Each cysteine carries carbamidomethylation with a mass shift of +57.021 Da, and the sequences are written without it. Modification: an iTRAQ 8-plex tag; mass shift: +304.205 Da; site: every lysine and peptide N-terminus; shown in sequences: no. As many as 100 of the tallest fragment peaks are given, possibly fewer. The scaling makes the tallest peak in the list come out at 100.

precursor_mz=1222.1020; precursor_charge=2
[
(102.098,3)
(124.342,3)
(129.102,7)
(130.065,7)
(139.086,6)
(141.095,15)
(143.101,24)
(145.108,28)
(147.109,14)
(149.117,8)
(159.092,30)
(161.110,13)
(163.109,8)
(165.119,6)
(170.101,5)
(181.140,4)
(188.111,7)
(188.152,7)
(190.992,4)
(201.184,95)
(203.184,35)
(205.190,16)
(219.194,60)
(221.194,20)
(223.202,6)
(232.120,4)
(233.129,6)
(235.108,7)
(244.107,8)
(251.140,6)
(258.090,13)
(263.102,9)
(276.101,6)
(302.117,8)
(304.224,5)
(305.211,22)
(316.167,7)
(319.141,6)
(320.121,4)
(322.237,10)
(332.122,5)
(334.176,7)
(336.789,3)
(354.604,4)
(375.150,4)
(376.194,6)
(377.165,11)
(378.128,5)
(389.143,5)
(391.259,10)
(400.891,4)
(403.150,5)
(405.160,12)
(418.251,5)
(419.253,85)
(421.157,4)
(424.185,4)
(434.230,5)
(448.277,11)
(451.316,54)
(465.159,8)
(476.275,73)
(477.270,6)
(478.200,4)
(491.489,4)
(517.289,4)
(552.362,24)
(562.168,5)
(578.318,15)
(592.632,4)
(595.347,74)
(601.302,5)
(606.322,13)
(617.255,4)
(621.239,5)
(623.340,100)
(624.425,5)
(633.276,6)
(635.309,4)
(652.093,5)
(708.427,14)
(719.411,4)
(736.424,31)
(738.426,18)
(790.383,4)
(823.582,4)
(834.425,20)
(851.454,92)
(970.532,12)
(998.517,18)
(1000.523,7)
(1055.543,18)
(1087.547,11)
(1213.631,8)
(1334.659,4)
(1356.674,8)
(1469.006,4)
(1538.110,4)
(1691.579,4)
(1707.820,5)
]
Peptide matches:
1. NGFIDFGWDSFDDATK (99%)
Error: -2.4 ppm | Intensity explained: 53% | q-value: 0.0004 | Protein match: Protein fucoxanthin chlorophyll a/c protein (PTTT1_LOCUS50574, A0A8J9X892) | Organism: Phaeodactylum tricornutum
Explained peaks: 159.092 W immonium | 235.108 int. SF | 244.107 int. GW | 263.102 int. DF | 305.211 cleaved tag | 320.121 int. DFG | 378.128 int. FDD | 389.143 int. WDS | 391.259 a1 | 419.253 b1 | 448.277 a2 | 451.316 y1 | 465.159 int. DSFD | 476.275 b2 | 552.362 y2 | 595.347 a3 | 606.322 b3-NH3 | 623.340 b3 | 708.427 a4 | 736.424 b4 | 738.426 y4 | 834.425 b5-NH3 | 851.454 b5 | 998.517 b6 | 1000.523 y6 | 1055.543 b7 | 1087.547 y7

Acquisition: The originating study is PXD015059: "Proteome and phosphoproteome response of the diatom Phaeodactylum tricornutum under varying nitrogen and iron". The material is from Phaeodactylum tricornutum. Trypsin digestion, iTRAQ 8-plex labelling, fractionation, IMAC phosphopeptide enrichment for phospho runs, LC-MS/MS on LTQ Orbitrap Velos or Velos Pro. Experimental condition: material: cells. The digestion used trypsin. Instrument | LTQ Orbitrap Velos.